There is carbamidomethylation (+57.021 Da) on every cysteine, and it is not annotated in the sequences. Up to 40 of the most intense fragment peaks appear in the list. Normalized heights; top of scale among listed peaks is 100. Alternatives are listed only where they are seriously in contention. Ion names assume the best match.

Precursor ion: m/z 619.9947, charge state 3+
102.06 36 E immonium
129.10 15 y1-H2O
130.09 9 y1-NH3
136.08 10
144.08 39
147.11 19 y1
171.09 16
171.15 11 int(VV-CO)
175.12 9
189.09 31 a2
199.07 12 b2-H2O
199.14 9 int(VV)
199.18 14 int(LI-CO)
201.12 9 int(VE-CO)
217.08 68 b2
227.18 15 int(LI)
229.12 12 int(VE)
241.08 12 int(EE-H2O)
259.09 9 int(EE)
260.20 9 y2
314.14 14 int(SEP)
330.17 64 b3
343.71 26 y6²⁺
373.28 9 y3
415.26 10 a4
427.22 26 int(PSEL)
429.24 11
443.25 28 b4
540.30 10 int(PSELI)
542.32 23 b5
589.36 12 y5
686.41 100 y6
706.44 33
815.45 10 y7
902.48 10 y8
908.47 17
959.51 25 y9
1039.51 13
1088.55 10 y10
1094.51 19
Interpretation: SELIVVEEGSEPSELIK, almost certain, 99%
Molecular formula: C81H136N18O31
Calculated mass: 1856.9619 Da
Precursor mass error: +0.2 ppm
Protein match: Scinderin (SCIN, Q9Y6U3)
Location: 206-222
Species: Homo sapiens
Order not shown by the fragments: S1-E2, V6-E7, S13-E14

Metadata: Sample source (organism): Homo sapiens. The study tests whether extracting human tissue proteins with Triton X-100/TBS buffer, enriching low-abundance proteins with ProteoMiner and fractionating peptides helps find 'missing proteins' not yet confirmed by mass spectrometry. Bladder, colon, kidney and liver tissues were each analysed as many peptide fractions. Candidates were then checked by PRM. Conditions of this sample: material: kidney tissue; method: LC-MS/MS, Q Exactive HF. The proteins underwent trypsin digestion. How were the ions fragmented? By HCD.